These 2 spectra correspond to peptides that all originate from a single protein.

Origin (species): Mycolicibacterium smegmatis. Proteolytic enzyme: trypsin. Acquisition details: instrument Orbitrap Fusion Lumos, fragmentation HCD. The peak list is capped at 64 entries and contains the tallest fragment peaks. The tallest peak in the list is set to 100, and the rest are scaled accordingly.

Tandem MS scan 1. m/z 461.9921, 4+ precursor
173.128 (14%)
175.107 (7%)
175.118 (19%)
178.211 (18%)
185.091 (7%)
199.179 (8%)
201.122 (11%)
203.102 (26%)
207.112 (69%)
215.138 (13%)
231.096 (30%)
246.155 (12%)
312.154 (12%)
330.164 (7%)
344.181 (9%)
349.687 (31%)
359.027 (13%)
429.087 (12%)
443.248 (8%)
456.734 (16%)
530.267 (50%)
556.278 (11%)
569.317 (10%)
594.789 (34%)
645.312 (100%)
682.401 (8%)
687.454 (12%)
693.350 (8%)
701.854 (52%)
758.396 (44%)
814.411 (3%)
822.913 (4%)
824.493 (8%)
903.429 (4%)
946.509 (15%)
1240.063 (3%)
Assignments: y1+ at 175.12, y5++ at 349.69, y7++ at 456.73, y8++ at 530.27, y9++ at 594.79, y10++ at 645.31, y11++ at 701.85, y12++ at 758.40, y13++ at 822.91, b2+ at 201.12, b3+ at 330.16, b4+ at 443.25, y13-NH3++ at 814.41, b3-H2O+ at 312.15, a2+ at 173.13, int TE-CO at 203.10, int IT at 215.14, int TE at 231.10, int TEL at 344.18
First choice: VTELITEFVDRHTER
Match probability: 99%

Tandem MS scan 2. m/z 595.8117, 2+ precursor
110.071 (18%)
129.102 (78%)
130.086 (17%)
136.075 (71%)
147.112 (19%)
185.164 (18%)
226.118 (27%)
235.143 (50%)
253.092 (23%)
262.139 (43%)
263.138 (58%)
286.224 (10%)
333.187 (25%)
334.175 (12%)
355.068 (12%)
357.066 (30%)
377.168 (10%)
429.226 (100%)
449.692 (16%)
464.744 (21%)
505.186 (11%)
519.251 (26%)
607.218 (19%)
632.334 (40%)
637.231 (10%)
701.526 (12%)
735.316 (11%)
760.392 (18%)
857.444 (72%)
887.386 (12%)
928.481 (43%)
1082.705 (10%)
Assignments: y3+ at 333.19, y5+ at 519.25, y6+ at 632.33, y7+ at 760.39, y8+ at 857.44, y8++ at 429.23, y9+ at 928.48, y9++ at 464.74, b2+ at 263.14, b3+ at 334.18, a2+ at 235.14, int PQ at 226.12, imm Y at 136.08
First choice: YVAPQLADTGR
Match probability: 99%

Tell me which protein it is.
Hydrolase, alpha/beta fold family protein, putative (MSMEG_1655, A0QSZ4).

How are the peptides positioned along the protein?
YVAPQLADTGR (34-44), VTELITEFVDRHTER (260-274).

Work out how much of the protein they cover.
covered=26; length=279 residues; coverage=9%